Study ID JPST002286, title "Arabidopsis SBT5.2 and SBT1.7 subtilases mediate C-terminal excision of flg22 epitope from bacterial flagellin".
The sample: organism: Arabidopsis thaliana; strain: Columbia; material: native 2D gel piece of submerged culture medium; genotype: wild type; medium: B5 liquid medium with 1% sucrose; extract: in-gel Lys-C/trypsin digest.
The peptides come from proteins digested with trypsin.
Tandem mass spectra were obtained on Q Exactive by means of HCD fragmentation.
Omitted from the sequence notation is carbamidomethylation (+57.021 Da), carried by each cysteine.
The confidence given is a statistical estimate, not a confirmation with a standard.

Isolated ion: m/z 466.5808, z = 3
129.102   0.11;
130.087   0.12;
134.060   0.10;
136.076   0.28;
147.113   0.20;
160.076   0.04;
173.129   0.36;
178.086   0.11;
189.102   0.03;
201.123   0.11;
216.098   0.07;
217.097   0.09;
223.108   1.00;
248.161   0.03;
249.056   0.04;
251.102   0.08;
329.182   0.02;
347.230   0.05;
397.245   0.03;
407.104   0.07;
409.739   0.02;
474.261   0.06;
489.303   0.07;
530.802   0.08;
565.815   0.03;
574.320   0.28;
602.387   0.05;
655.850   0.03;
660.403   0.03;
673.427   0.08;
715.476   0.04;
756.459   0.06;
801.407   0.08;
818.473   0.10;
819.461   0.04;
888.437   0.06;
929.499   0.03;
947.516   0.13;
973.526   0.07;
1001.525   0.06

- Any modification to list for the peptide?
  Nope.

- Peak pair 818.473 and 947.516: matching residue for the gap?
  The spacing comes out at 129.043. That corresponds to glutamate (E), residue mass 129.043.

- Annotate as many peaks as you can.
    147.11 y1
  347.23 y3
  818.47 y7
  409.74 y7++
  947.52 y8
  474.26 y8++
  530.80 y9++
  574.32 y10++
  655.85 y11++
  251.10 b2
  129.10 y1-H2O
  130.09 y1-NH3
  929.50 y8-H2O
  223.11 a2
  173.13 internal SL-CO
  201.12 internal SL
  136.08 imm(Y)

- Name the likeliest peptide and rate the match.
  1. SYSLESIRDSIK | confident, 99%
Probably mixed in: TNLLGALTK, 2+, precursor 465.78. Ions: b2 216.10, y2 248.16, b3 329.18, y5 489.30, y6 602.39, y7 715.48